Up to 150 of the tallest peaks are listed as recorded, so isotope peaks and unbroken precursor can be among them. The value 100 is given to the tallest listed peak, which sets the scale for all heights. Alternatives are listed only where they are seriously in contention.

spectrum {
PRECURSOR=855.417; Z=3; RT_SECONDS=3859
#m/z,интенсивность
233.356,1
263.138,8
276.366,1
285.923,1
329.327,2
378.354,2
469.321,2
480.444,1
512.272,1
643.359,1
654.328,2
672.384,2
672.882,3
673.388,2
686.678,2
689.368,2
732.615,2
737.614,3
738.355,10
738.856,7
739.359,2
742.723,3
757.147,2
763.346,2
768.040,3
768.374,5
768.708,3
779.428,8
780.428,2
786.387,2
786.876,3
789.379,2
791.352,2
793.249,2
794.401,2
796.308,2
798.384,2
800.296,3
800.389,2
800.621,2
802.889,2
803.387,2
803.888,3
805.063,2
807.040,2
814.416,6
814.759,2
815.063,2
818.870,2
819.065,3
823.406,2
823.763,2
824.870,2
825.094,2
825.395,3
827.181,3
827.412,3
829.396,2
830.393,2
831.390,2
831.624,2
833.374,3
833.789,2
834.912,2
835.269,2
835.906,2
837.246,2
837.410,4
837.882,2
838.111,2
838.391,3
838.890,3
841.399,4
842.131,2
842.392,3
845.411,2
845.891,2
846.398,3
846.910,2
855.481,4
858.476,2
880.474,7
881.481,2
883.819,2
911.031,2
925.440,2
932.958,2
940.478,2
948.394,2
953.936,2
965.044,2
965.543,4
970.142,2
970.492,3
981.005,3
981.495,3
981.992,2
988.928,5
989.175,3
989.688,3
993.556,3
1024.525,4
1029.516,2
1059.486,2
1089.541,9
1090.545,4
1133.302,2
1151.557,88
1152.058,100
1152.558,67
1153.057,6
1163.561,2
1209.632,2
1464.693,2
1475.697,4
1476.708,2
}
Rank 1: MEQQPARPPQPSQPPPPPPPM[+15.9949]PF
Probability: 0.90
Mods: oxidation on M21 | Molecular formula: C116H174N30O32S2 | Theoretical neutral mass: 2563.2352 Da | Matched intensity: 59% | Backbone bonds with an ion: 9 of 22 | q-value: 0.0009 | Protein's organism: Mus musculus | Peptide ends: one end was not made by the enzyme | Order not shown by the fragments: M1-Q4, P5-A6, P8-Q10, P11-Q13, P20-M21, P22-F23
Peak assignments: y2 at 263.14; b13++ at 738.36; b13++ iso1 at 738.86; b13++ iso2 at 739.36; b14++ at 786.88; y7 at 798.38; b7 at 841.40; y17++ at 940.48; y19++ at 1024.53; b19++ at 1029.52; y10 at 1089.54; y10 iso1 at 1090.55; b21++ at 1151.56; b21++ iso1 at 1152.06; b21++ iso2 at 1152.56; b21++ iso3 at 1153.06; b10 at 1163.56; b13 at 1475.70; b13 iso1 at 1476.71

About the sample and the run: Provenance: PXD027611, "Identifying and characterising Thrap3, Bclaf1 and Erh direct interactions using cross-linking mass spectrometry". Species: Mus musculus. Recorded for this sample: strain: mouse embryonic stem cells; material: nuclear extract; treatment: DSSO cross-linking; extract: anti-ARID1A immunoprecipitation, high-pH reversed-phase fractionated. Protease for the digest: trypsin. Instrument: Orbitrap Fusion Lumos; fragmentation: CID.